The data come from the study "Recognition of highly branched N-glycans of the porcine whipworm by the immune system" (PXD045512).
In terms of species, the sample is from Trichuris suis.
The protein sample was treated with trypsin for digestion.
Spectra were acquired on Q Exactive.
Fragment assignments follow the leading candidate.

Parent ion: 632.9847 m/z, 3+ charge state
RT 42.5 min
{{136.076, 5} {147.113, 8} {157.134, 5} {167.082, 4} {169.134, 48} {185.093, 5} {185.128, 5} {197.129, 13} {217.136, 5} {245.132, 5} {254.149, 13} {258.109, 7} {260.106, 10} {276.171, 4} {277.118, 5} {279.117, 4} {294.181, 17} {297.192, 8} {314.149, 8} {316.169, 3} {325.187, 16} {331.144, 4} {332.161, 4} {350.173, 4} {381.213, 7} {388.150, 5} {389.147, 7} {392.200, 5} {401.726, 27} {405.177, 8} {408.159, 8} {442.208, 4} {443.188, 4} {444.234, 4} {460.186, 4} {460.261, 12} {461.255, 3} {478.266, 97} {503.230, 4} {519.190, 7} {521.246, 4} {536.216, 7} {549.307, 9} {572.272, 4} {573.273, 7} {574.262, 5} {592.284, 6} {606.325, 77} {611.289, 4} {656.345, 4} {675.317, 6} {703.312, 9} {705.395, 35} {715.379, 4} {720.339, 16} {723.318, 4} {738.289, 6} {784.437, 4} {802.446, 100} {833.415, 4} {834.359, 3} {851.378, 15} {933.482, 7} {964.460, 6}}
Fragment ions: y1 at 147.11, a2 at 157.13, int. PS-H2O at 167.08, int. PV-CO at 169.13, int. PS at 185.09, b2 at 185.13, int. PV at 197.13, int. ML-CO at 217.14, int. ML at 245.13, int. PVG at 254.15, int. QE at 258.11, int. MQ at 260.11, y2-H2O at 276.17, int. EF at 277.12, int. FM at 279.12, y2 at 294.18, int. PSF-H2O at 314.15, b3 at 316.17, int. PVGA at 325.19, int. AMQ at 331.14, int. PSF at 332.16, y3 at 381.21, int. MQE at 389.15, int. FML at 392.20, y8++ at 401.73, int. QEF at 405.18, int. EFM at 408.16, int. AMQE at 460.19, y4 at 478.27, int. EFML at 521.25, int. MQEF at 536.22, y5 at 549.31, b5 at 573.27, y6 at 606.33, b6-NH3 at 703.31, y7 at 705.40, b6 at 720.34, y8-H2O at 784.44, y8 at 802.45, b7-NH3 at 834.36, b7 at 851.38, y9 at 933.48, b8 at 964.46
Possible identities:
1. LAMQEFMLMPVGAPSFK, 99%
Modifications: none
Precursor mass error: -1.3 ppm
Measured neutral mass: 1895.932 Da